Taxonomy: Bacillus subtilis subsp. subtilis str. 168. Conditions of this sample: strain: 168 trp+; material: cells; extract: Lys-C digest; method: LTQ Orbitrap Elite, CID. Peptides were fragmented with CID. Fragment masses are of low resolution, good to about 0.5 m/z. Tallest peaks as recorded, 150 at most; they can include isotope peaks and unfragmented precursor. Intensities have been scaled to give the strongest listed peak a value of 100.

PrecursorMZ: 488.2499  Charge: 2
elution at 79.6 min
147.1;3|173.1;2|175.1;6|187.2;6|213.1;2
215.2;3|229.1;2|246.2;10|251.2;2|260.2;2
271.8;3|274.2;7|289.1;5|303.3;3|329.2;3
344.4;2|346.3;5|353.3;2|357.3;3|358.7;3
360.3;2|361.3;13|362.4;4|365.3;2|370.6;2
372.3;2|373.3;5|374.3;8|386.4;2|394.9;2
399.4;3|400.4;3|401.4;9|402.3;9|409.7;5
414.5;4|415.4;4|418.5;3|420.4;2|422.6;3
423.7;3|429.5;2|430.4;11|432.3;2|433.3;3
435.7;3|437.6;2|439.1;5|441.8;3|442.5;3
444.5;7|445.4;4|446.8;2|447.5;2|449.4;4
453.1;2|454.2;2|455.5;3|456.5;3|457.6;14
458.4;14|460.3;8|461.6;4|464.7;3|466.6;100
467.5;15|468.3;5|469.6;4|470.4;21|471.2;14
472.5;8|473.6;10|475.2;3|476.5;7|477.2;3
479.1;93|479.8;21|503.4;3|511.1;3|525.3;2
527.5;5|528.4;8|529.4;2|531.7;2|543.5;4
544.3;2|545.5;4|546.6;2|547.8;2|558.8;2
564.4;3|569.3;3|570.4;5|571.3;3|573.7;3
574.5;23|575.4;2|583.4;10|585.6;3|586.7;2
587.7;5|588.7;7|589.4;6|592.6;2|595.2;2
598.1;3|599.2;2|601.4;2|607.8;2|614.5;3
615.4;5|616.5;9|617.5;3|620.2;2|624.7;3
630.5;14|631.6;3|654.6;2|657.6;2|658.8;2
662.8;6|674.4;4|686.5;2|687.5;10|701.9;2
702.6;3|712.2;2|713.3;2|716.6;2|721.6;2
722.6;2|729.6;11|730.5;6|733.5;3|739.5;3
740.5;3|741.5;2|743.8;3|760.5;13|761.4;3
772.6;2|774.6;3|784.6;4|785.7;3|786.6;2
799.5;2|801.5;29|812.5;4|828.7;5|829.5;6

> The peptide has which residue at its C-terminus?
Lysine, K.

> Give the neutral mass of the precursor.
With 1.00728 as the proton mass, (m/z − 1.00728) × 2 = 974.485 Da.

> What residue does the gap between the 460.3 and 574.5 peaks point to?
A residue mass of 114.0, that of asparagine (N), matches the observed gap of 114.2.

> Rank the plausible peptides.
(carb)-MNINVDVK (0.90)

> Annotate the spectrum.
175.1 b1 | 246.2 y2 | 361.3 y3 | 362.4 y3 isotope | 401.4 y7++ | 402.3 b3 | 460.3 y4 | 479.1 precursor-H2O++ | 574.5 y5 | 575.4 y5 isotope | 615.4 b5 | 687.5 y6 | 801.5 y7 | 812.5 b7-NH3 | 829.5 b7

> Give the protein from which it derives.
Anti-sigma-B factor antagonist (rsbV, P17903), residues 1 to 8.